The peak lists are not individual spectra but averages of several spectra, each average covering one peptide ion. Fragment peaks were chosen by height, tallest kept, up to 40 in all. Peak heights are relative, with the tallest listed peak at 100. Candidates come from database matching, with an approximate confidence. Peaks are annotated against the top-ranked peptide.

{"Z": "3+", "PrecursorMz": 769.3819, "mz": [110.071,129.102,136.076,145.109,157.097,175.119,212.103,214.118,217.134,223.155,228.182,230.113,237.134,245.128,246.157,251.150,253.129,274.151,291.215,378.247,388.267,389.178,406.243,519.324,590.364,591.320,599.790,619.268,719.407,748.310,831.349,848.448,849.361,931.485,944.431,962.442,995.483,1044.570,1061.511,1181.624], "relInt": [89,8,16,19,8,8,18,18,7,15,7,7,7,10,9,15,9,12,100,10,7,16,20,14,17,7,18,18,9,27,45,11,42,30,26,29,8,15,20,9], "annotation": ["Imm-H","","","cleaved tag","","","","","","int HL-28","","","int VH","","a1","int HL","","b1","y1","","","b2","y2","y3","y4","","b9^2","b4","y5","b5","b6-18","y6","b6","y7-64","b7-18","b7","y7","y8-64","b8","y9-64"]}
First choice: [iTRAQ4plex]-EDTEETLVHLM[Oxidation]EEALDK[iTRAQ4plex]
Probability: 99%
Mods: an iTRAQ 4-plex tag on the N-terminus, oxidation on M11 and an iTRAQ 4-plex tag on K17 | Theoretical neutral mass: 2305.1239 Da | Explained intensity: 82% | Bond coverage: 15 of 16 | From protein: Uncharacterized protein (MAL7P1.13, C0H4K2) | Order not shown by the fragments: T3-E4

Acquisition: The material is from Plasmodium falciparum. The method of fragmentation was HCD.